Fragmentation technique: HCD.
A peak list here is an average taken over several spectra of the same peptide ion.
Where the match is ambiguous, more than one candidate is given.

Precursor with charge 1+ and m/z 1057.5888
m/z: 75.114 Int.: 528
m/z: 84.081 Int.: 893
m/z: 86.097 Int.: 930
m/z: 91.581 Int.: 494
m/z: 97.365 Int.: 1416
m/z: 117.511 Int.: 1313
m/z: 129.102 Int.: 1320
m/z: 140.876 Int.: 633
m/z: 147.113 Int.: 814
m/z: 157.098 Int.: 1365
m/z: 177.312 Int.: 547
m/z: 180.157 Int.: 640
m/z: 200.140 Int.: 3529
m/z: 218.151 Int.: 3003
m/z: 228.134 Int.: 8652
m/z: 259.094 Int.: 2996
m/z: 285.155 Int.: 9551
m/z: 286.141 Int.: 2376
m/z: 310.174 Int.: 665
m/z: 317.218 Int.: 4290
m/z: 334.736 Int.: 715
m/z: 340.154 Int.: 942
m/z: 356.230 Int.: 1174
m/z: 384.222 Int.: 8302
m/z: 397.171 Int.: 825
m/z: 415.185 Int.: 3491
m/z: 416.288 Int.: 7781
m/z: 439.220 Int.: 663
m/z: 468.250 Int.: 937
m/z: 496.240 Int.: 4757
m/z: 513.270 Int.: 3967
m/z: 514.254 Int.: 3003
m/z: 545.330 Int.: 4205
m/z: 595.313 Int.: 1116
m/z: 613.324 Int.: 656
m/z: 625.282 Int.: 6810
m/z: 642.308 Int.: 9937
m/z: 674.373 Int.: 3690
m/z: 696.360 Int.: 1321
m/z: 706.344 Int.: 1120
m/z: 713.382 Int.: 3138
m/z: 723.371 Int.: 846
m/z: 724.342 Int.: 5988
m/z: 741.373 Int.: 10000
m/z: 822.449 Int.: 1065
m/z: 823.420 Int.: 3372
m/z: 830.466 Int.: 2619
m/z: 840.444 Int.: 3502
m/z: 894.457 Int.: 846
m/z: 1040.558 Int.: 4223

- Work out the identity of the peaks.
  147.11 y1; 218.15 y2; 317.22 y3; 416.29 y4; 545.33 y5; 674.37 y6; 830.47 y8; 228.13 b2; 285.16 b3; 384.22 b4; 513.27 b5; 642.31 b6; 741.37 b7; 840.44 b8; 129.10 y1-H2O; 496.24 b5-NH3; 625.28 b6-NH3; 723.37 b7-H2O; 724.34 b7-NH3; 823.42 b8-NH3; 894.46 b9-NH3; 200.14 a2; 356.23 a4; 713.38 a7; 1040.56 precursor-NH3; 157.10 internal GV; 259.09 internal EE; 286.14 internal GVE; 415.19 internal GVEE; 84.08 Imm-K-NH3; 86.10 Imm-L/I

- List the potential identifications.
  NLGVEEVVAK
Conf.: very high

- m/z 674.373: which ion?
  The ion observed at m/z 674.373 is y6. It represents the last 6 residues (EEVVAK), charge 1+.

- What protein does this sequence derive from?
  Putative monooxygenase YdhR (ydhR, P0ACX3), residues 75 to 84.

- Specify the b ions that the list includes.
  b2, b3, b4, b5, b6, b7 and b8.